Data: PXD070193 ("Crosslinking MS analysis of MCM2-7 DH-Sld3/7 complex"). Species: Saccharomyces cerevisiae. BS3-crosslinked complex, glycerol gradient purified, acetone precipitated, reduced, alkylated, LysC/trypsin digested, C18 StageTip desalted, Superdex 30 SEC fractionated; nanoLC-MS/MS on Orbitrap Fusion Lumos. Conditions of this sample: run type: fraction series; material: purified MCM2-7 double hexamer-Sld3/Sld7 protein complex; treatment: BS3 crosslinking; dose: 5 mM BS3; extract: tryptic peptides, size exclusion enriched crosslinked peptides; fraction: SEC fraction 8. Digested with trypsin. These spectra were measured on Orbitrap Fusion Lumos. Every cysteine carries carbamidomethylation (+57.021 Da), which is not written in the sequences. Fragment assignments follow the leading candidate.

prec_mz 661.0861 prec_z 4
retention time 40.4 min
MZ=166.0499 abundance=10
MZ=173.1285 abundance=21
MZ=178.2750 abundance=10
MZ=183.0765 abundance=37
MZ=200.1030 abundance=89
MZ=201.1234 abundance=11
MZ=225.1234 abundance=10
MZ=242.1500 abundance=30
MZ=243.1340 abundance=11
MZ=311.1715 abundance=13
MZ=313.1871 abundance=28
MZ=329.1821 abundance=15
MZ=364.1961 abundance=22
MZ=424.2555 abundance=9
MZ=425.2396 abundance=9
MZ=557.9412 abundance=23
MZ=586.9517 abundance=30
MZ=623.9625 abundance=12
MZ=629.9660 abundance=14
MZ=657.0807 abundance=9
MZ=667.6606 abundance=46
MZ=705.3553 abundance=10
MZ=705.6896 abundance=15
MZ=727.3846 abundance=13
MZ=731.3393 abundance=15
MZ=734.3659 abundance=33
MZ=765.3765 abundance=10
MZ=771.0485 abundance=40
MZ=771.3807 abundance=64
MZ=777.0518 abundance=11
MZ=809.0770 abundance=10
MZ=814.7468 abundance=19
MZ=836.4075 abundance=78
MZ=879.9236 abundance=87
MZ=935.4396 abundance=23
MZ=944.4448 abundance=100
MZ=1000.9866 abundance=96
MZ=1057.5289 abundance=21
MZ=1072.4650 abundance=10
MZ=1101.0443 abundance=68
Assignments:
y6	727.3846
y6++	364.1961
y6+++	243.1340
y9	1072.4650
y12++	731.3393
y14++	836.4075
y14+++	557.9412
y15++	879.9236
y15+++	586.9517
y16++	944.4448
y16+++	629.9660
y17++	1000.9866
y17+++	667.6606
y18++	1057.5289
y18+++	705.3553
y19++	1101.0443
y19+++	734.3659
y20+++	777.0518
y21+++	814.7468
b2	200.1030
b3	313.1871
y16-H2O++	935.4396
b2-NH3	183.0765
int. SI-CO	173.1285
int. SI	201.1234
int. QL	242.1500
int. LQS-H2O	311.1715
int. LQS	329.1821
y18+++ isotope	705.6896
Suggested sequence: AQLQSIIESPLNFKDDDTHEGRK, almost certain, 99%
Modifications: none; Theoretical neutral mass: 2640.3144 Da; Explained intensity: 84%; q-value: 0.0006; Organism: Saccharomyces cerevisiae; Order not shown by the fragments: A1-Q2, P10-L11, N12-K14, T18-K23